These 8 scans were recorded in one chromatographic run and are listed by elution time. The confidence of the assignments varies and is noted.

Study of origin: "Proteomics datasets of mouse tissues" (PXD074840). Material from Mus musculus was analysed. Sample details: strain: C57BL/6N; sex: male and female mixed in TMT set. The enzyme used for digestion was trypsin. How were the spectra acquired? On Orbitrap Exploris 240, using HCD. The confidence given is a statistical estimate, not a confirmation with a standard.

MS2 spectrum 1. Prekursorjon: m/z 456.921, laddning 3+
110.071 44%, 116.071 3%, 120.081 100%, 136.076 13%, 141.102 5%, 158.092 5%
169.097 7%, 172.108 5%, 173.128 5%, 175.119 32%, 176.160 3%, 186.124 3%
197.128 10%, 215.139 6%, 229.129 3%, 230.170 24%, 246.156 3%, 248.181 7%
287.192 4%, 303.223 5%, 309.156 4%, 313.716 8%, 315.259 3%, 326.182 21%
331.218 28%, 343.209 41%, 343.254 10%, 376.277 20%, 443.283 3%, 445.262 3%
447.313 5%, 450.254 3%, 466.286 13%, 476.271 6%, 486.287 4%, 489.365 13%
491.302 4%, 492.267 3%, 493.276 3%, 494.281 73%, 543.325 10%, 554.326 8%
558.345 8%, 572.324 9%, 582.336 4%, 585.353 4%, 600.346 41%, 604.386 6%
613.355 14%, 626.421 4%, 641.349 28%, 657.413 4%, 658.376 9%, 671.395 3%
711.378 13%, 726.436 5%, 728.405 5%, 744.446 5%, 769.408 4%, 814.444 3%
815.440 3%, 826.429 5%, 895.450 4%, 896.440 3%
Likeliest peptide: (+229.16)-TYFQGSLPAR 99%
Chemical formula: C60[13C]4H98N15[15N]O17 | Matched intensity: 68% | Taxon: Mus musculus
Ions assigned:
imm F: 120.081
b2+: 494.281
y3+: 343.209
y6+: 600.346
y1+: 175.119
b3+: 641.349
b1+: 331.218
tag ion: 230.170
y3-NH3+: 326.182
a3+: 613.355
a2+: 466.286
y7-NH3+: 711.378
imm Y: 136.076
y5+: 543.325
PA internal: 169.097
b2-H2O+: 476.271
y3++: 172.108
y1-NH3+: 158.092
b5+: 826.429
y7+: 728.405
PA-CO internal: 141.102
a1+: 303.223
b4+: 769.408
y6-H2O+: 582.336
b6-H2O+: 895.450
y2+: 246.156
y2-NH3+: 229.129
b6-NH3+: 896.440

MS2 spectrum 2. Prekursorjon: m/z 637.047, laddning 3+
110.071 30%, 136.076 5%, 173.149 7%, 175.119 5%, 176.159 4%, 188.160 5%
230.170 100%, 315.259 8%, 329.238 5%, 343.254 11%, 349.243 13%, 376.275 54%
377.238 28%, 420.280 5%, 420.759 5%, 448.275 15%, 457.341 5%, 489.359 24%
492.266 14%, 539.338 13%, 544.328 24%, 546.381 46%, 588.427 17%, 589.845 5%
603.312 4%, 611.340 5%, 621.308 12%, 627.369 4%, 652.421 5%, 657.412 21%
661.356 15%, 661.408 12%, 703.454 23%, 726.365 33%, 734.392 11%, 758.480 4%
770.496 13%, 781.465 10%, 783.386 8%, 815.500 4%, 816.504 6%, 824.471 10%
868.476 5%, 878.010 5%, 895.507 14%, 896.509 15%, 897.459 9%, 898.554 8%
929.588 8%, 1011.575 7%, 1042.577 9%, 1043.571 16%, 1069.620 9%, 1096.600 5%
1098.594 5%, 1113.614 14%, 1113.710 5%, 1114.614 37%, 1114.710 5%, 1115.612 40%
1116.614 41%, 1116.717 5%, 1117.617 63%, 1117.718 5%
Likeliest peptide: (+229.16)-VSQILQGGGHDVIK(+229.16) 99%
Chemical formula: C79[13C]8H147N21[15N]2O24 | Matched intensity: 36% | Taxon: Mus musculus
Ions assigned:
tag ion: 230.170
y1+: 376.275
imm H: 110.071
b3+: 544.328
y2+: 489.359
y4+: 703.454
b4+: 657.412
y3+: 588.427
b11++: 661.356
b5+: 770.496
b9+: 1069.620
b6+: 898.554
y8+: 1011.575
y5++: 420.759
b1+: 329.238
Probably mixed in: (+229.16)-FAYDGLK(+229.16), 2+, precursor 636.37. Ions: b2+ 448.275, y3+ 546.381, b3+ 611.340, y4+ 661.408, b4+ 726.365, b5+ 783.386, y5+ 824.471, y6+ 895.507

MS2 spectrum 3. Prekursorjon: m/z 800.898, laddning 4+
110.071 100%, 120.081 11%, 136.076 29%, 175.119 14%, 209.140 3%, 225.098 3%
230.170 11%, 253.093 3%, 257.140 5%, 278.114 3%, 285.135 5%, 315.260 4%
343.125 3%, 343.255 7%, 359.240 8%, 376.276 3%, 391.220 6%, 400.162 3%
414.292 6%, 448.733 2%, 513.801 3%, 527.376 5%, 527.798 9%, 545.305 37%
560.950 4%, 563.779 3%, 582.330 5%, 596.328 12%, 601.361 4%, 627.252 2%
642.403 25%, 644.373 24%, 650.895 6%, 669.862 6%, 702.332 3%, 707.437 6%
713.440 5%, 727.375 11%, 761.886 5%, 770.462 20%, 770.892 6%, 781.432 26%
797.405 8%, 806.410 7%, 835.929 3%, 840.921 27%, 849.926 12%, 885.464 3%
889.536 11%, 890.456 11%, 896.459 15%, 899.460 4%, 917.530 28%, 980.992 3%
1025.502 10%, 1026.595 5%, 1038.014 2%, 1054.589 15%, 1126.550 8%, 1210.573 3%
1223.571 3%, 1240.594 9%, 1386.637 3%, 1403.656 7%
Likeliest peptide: (+229.16)-IAIDAGFHHFDSASVYNTEDHVGEAIR 99%
Chemical formula: C139[13C]4H211N38[15N]O45 | Matched intensity: 93% | Taxon: Mus musculus
Ions assigned:
imm H: 110.071
y5+: 545.305
imm Y: 136.076
b7+: 917.530
b14-H2O++: 840.921
y7+: 781.432
b4+: 642.403
y6+: 644.373
b6+: 770.462
b8+: 1054.589
y8+: 896.459
y1+: 175.119
b14++: 849.926
b9++: 596.328
b11++: 727.375
imm F: 120.081
a7+: 889.536
tag ion: 230.170
b15-H2O++: 890.456
y9+: 1025.502
y11+: 1240.594
b8++: 527.798
y10+: 1126.550
y3+: 359.240
b13-H2O++: 797.405
y12+: 1403.656
b1+: 343.255
b13++: 806.410
b2+: 414.292
b12++: 770.892
y7++: 391.220
b10++: 669.862
b5+: 713.440
a8+: 1026.595
b12-H2O++: 761.886
b3+: 527.376
FH internal: 285.135
FH-CO internal: 257.140
b15++: 899.460
a1+: 315.260
DH internal: 253.093
y12++: 702.332
b16++: 980.992
YN internal: 278.114
y10++: 563.779
y11-NH3+: 1223.571
b20++: 1210.573
DH-CO internal: 225.098
HFD internal: 400.162
y12-NH3+: 1386.637
y8++: 448.733
b17++: 1038.014

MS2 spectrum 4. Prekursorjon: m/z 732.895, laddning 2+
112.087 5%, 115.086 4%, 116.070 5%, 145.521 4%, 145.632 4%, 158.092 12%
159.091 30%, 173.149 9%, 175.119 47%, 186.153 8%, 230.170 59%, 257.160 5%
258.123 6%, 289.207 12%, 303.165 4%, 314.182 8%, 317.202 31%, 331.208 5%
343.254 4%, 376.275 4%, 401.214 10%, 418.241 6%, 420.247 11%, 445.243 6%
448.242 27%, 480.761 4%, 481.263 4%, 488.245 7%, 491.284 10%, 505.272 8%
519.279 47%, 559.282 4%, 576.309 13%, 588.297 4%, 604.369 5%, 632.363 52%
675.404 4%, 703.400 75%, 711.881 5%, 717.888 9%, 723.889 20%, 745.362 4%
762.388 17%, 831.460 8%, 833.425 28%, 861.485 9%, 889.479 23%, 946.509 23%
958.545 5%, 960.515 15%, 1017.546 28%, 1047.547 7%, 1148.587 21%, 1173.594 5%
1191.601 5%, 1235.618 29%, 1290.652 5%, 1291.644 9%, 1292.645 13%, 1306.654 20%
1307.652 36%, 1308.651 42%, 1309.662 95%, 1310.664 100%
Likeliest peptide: (+229.16)-SMALAWASSGVR 99%
Chemical formula: C61[13C]4H106N17[15N]O18S | Matched intensity: 62% | Taxon: Mus musculus
Ions assigned:
b5+: 703.400
tag ion: 230.170
b4+: 632.363
b3+: 519.279
y1+: 175.119
b1+: 317.202
imm W: 159.091
y10+: 1017.546
y8+: 833.425
b2+: 448.242
b6+: 889.479
y9+: 946.509
y11+: 1148.587
precursor-H2O++: 723.889
y7+: 762.388
b7+: 960.515
y6+: 576.309
y1-NH3+: 158.092
a1+: 289.207
a2+: 420.247
y4-NH3+: 401.214
a3+: 491.284
a6+: 861.485
y3-NH3+: 314.182
y5+: 505.272
y5-NH3+: 488.245
b8+: 1047.547
y4+: 418.241
AW internal: 258.123
b10-H2O+: 1173.594
b10+: 1191.601
y2-NH3+: 257.160
imm R-NH3: 112.087
y3+: 331.208
a4+: 604.369
y7-NH3+: 745.362
y6-NH3+: 559.282
a5+: 675.404

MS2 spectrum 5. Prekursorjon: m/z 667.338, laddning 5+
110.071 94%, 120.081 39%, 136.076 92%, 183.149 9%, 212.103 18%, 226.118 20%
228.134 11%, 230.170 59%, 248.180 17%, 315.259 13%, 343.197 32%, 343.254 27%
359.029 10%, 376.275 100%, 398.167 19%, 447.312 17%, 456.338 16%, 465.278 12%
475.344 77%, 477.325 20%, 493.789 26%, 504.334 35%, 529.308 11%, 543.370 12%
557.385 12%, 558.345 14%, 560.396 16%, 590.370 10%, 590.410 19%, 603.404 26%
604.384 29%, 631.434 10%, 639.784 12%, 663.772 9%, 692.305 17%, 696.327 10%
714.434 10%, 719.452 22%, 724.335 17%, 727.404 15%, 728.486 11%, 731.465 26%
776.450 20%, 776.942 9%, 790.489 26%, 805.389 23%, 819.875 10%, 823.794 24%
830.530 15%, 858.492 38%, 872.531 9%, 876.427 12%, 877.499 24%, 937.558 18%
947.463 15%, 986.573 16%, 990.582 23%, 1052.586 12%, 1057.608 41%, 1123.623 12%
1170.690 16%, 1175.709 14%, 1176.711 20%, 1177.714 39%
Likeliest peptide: (+229.16)-TLNFNEEGDAEEAMVDNWRPAQPLK(+229.16) 60%; or other 40%
Ions assigned:
y1+: 376.275
tag ion: 230.170
imm F: 120.081
y10++: 727.404
b3+: 558.345
y11++: 776.942
Probably mixed in: (+229.16)-SIITLDGGALVQVQK(+229.16), 3+, precursor 667.41. Ions: y2+ 504.334, b3+ 543.370, y3+ 603.404, y4+ 731.465, y5+ 830.530, b6+ 872.531, b8+ 986.573, b9+ 1057.608, b10+ 1170.690

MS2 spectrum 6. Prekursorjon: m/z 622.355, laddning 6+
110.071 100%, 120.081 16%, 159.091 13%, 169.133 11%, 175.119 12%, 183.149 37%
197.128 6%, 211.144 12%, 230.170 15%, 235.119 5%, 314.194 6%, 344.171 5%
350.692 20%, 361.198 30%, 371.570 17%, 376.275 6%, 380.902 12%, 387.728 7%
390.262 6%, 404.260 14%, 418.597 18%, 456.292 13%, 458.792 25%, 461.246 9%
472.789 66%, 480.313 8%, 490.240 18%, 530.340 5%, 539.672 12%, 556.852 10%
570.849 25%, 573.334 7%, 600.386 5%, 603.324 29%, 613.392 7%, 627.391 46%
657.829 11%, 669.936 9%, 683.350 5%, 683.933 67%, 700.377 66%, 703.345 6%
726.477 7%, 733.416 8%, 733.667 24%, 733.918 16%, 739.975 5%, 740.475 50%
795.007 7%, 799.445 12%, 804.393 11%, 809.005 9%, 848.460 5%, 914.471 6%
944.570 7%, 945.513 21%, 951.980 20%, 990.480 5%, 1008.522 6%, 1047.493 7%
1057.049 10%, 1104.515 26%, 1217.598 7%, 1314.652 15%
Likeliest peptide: (+229.16)-GYK(+229.16)HPVLLLHPLGGWTK(+229.16)DDDVPLEWR 99%
Chemical formula: C167[13C]12H273N40[15N]3O43 | Matched intensity: 71%
Ions assigned:
imm H: 110.071
b8++: 683.933
b4++: 472.789
y5+: 700.377
b9++: 740.475
b7++: 627.391
PL-CO internal: 183.149
y2+: 361.198
y4+: 603.324
b6++: 570.849
y14++: 951.980
y5++: 350.692
y3+: 490.240
b7+++: 418.597
tag ion: 230.170
b3++: 404.260
b8+++: 456.292
imm W: 159.091
y1+: 175.119
b6+++: 380.902
b10+++: 539.672
y6+: 799.445
PL internal: 211.144
PV-CO internal: 169.133
y16++: 1057.049
b10++: 809.005
b4+: 944.570
K(+229.16)DDD internal: 703.345
y7+: 914.471
y15++: 1008.522
PV internal: 197.128
HP internal: 235.119
y5-NH3+: 683.350
y2-NH3+: 344.171

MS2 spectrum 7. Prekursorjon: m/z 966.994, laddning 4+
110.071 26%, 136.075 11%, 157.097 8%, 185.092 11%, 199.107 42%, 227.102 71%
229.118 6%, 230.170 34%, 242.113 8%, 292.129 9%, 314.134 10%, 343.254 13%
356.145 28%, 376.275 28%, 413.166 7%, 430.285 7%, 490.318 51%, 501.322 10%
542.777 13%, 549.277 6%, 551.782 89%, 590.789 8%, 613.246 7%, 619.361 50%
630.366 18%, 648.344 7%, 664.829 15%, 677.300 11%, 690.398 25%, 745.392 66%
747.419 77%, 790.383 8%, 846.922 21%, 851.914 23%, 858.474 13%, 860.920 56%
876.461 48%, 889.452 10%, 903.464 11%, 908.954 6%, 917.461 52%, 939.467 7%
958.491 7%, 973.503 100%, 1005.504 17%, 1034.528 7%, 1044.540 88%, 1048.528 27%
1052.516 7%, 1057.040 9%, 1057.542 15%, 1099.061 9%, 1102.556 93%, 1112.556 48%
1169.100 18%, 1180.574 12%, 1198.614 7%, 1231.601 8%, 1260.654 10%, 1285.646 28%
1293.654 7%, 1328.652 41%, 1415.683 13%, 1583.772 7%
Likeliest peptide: (+229.16)-LSAEDLDAPGSPNSHIVYQLLSPEPEEGAENK(+229.16) 99%
Chemical formula: C163[13C]8H268N40[15N]2O59 | Matched intensity: 91% | Taxon: Mus musculus
Ions assigned:
b7+: 973.503
y8+: 1102.556
y8++: 551.782
b8+: 1044.540
y5+: 747.419
PE internal: 227.102
b5+: 745.392
b15++: 860.920
b16++: 917.461
y2+: 490.318
y3+: 619.361
b19++: 1112.556
y6+: 876.461
PE-CO internal: 199.107
y10+: 1328.652
tag ion: 230.170
b11+: 1285.646
y1+: 376.275
EPE internal: 356.145
b18++: 1048.528
imm H: 110.071
y4+: 690.398
b15-H2O++: 851.914
b20++: 1169.100
b4+: 630.366
y7+: 1005.504
y10++: 664.829
b6+: 858.474
y11+: 1415.683
y8-H2O++: 542.777
b1+: 343.254
SP internal: 185.092
imm Y: 136.075
SPE internal: 314.134
b22-NH3++: 1260.654
b3+: 501.322
YQ internal: 292.129
SP-CO internal: 157.097
PGS internal: 242.113
y9+: 1231.601
b2+: 430.285
b14+: 1583.772
PEEGAE internal: 613.246
b17-NH3++: 958.491
PNSHIV internal: 648.344
PEEG internal: 413.166
b10+: 1198.614
PNSHI internal: 549.277
DL internal: 229.118
b16-NH3++: 908.954

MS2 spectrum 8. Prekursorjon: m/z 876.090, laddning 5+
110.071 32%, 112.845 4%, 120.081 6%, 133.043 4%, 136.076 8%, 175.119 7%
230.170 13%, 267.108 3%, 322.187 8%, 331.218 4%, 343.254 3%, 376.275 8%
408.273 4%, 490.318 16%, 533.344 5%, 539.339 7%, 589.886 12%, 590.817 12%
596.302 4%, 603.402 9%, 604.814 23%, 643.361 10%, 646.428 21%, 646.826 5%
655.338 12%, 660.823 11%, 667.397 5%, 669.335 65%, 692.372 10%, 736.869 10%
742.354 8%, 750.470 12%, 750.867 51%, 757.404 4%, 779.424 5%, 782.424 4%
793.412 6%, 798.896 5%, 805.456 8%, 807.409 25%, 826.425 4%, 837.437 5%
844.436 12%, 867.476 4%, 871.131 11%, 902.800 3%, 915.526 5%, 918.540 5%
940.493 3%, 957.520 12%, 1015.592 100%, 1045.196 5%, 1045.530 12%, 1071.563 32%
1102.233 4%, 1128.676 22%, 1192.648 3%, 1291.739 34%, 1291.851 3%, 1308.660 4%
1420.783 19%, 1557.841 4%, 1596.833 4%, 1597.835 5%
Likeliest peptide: (+229.16)-LK(+229.16)DHLLIPVSNSEMEK(+229.16)VDGLLTC(+57.02)C(+57.02)SVFINK(+229.16) 90%
Chemical formula: C183[13C]16H331N43[15N]4O55S3 | Matched intensity: 19% | Taxon: Mus musculus
Ions assigned:
imm H: 110.071
b7++: 646.428
y2+: 490.318
tag ion: 230.170
b6++: 589.886
y4+: 750.470
y3+: 603.402
y1+: 376.275
imm F: 120.081
b5++: 533.344
b3++: 408.273
imm C(cam): 133.043
b1+: 343.254
b7+: 1291.851
Probably mixed in: (+229.16)-IANDNSLNHEYLPILGLAEFR, 3+, precursor 876.81. Ions: y1+ 175.119, y2+ 322.187, b4+ 643.361, y6+ 692.372, b5+ 757.404, y7+ 805.456, b6+ 844.436, y8+ 918.540, b7+ 957.520, y9+ 1015.592, b8+ 1071.563, y10+ 1128.676, y11+ 1291.739, y12+ 1420.783, y13+ 1557.841